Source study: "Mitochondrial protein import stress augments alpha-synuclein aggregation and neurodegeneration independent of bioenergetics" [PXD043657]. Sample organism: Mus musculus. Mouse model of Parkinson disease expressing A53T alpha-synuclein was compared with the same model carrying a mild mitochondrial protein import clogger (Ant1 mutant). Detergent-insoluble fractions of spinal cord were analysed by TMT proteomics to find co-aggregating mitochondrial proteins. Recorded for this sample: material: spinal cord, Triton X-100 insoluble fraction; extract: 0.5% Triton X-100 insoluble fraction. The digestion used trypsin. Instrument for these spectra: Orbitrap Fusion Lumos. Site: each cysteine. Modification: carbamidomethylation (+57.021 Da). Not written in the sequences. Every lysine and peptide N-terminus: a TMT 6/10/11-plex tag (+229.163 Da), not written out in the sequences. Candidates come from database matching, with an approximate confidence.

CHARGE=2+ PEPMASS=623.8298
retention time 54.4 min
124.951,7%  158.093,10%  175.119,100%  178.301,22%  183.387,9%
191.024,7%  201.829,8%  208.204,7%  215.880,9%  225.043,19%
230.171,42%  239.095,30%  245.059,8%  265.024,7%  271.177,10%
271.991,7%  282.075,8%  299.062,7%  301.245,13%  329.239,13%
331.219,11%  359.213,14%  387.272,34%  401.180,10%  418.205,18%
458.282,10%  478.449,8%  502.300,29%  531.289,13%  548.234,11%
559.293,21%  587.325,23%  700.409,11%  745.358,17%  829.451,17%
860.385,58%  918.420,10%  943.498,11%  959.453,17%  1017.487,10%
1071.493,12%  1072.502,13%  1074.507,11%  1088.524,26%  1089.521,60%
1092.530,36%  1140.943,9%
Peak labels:
y_1-NH3+: 158.09
y_1+: 175.12
tag ion: 230.17
a_1+: 301.25
b_1+: 329.24
y_3-NH3+: 401.18
y_3+: 418.21
b_2+: 458.28
b_3+: 587.33
b_4+: 700.41
b_5+: 829.45
y_7+: 918.42
b_6+: 943.50
Suggested sequence: VEELENER (very strong)
Mods: only the fixed ones
Monoisotopic mass: 1245.6404 Da
Share of listed intensity explained: 33%
Bonds covered: 7 of 7
Taxon: Mus musculus
Order not fixed by the main ion series: none
Further peaks fit a co-eluting peptide: EAEADDVLR (2+), giving y_3+ 387.27, y_4+ 502.30, b_3+ 559.29, b_5+ 745.36, b_6+ 860.39, b_7+ 959.45